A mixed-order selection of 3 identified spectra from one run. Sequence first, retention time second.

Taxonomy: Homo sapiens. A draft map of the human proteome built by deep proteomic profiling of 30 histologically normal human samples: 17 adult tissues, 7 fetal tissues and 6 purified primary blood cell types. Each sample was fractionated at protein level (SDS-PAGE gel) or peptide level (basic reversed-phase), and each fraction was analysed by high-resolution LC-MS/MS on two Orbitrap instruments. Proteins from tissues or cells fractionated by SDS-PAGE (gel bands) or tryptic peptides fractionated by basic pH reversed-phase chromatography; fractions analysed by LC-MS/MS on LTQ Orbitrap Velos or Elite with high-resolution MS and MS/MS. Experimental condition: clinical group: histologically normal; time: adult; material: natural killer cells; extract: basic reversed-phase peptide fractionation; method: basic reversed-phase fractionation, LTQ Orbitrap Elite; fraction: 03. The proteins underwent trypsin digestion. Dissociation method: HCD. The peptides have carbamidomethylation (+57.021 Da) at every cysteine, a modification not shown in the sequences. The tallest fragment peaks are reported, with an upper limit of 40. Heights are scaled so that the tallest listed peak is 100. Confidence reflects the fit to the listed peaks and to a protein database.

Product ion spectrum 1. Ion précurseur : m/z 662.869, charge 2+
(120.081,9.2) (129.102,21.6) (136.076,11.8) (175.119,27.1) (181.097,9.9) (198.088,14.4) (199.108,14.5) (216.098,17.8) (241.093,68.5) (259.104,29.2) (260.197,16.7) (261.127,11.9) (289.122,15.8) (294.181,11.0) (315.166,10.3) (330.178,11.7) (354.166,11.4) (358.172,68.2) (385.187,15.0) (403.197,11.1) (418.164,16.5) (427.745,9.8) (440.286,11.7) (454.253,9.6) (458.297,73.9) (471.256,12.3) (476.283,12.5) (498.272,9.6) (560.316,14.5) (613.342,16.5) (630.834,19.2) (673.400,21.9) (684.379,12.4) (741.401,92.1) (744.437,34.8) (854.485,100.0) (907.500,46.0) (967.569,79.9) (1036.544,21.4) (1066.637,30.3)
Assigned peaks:
175.119  y1
241.093  b2-H2O
259.104  b2
330.178  a3
358.172  b3
427.745  y8 2+
471.256  b4
476.283  y4
613.342  y5
684.379  y6
741.401  y7
854.485  y8
967.569  y9
1066.637  y10
Top candidate: [Carbamyl]-SQVILGAHSITR (0.99)
Eluted at 35.2 min

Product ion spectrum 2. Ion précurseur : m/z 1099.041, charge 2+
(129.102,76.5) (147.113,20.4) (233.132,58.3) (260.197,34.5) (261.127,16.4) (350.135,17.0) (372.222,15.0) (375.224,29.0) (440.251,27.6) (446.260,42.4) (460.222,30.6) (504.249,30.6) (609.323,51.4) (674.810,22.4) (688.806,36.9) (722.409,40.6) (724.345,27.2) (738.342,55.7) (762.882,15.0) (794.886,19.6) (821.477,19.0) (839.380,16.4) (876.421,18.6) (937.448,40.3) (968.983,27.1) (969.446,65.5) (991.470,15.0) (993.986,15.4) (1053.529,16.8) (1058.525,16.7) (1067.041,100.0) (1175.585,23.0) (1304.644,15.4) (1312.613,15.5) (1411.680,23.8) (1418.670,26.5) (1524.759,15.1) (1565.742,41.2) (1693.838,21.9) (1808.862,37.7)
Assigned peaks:
129.102  y1-H2O
147.113  y1
233.132  a2
260.197  y2
261.127  b2
350.135  YAD internal
372.222  KDK internal
375.224  y3
440.251  b4-CH4SO
446.260  y4
504.249  b4
609.323  y5
688.806  b11 2+
722.409  y6
738.342  b12 2+
794.886  b13 2+
821.477  y7
876.421  b14 2+
968.983  y16 2+
969.446  b16 2+
1067.041  parent-CH4SO 2+
1175.585  y10
1312.613  b11-CH4SO
1411.680  b12-CH4SO
1418.670  y12
1524.759  b13-CH4SO
1565.742  y13
1693.838  y14
1808.862  y15
Top candidate: M[Oxidation]LKDKFNECGHVLYADIK (0.99)
Eluted at 32.9 min

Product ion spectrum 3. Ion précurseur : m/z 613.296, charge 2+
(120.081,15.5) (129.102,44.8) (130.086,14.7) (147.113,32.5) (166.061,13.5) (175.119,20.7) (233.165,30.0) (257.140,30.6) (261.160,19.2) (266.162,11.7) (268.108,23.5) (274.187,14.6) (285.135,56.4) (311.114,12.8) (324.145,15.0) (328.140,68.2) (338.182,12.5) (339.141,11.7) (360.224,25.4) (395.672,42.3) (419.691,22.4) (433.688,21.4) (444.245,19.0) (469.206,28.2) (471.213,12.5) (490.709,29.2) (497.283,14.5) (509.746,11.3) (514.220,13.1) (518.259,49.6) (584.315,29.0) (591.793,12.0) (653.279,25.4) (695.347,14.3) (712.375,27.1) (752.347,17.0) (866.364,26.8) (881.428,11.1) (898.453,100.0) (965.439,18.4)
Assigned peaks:
120.081  Imm-F
129.102  y1-H2O
130.086  y1-NH3
147.113  y1
324.145  HW internal
328.140  b2
339.141  SHN internal
360.224  y3
433.688  b6 2+
490.709  b7 2+
497.283  y4
509.746  y8-NH3 2+
514.220  b3
518.259  y8 2+
584.315  y5
695.347  y6-NH3
712.375  y6
866.364  b6
881.428  y7-NH3
898.453  y7
Top candidate: [Carbamyl]-FHWQSHNVK (0.99)
Eluted at 24.2 min